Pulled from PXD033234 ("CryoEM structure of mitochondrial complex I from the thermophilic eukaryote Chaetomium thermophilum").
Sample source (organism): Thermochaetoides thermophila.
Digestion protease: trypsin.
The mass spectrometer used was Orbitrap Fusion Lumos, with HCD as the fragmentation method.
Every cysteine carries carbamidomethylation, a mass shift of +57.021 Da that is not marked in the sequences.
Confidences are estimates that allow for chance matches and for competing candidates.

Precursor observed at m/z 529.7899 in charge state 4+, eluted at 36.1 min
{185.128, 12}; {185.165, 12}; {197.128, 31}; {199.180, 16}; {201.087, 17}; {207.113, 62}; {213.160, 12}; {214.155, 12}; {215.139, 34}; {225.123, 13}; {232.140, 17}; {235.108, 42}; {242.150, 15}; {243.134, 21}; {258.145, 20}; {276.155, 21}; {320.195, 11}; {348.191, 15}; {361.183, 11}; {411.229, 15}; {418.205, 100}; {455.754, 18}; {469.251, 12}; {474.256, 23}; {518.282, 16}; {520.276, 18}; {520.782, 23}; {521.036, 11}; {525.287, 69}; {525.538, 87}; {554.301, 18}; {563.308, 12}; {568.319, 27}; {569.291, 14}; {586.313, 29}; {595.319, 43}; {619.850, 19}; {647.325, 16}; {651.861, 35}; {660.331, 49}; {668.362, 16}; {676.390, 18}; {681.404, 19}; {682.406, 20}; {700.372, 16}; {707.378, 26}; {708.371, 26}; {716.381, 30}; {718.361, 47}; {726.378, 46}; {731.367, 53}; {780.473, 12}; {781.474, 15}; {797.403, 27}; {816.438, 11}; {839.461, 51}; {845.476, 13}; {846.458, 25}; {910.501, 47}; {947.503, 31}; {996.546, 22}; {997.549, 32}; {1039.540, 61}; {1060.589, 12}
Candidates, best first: {"QIDKTVEIEITKAELEEK": "99%"}
Mods: none; Elemental formula: C92H158N22O34; Theoretical neutral mass: 2115.1311 Da; Precursor error: -0.3 ppm; Intensity explained: 43%; Backbone bonds with an ion: 13 of 17; Protein: Putative GTP binding protein (CTHT_0061230, G0SF92); Observed mass: 2115.130 Da
Ion assignments:
* 197.128 = internal IT-H2O
* 201.087 = internal AE
* 214.155 = a2
* 215.139 = internal IT
* 225.123 = b2-NH3
* 242.150 = b2
* 243.134 = internal EI
* 258.145 = y2-H2O
* 276.155 = y2
* 474.256 = y8^2
* 518.282 = y4
* 525.287 = p-H2O^4
* 525.538 = p-NH3^4
* 569.291 = b5-NH3
* 586.313 = b5
* 595.319 = y10^2
* 647.325 = y5
* 651.861 = y11^2
* 668.362 = b6-NH3
* 707.378 = y12-H2O^2
* 716.381 = y12^2
* 718.361 = y6
* 797.403 = b7-NH3
* 816.438 = y14^2
* 846.458 = y7
* 947.503 = y8
* 1060.589 = y9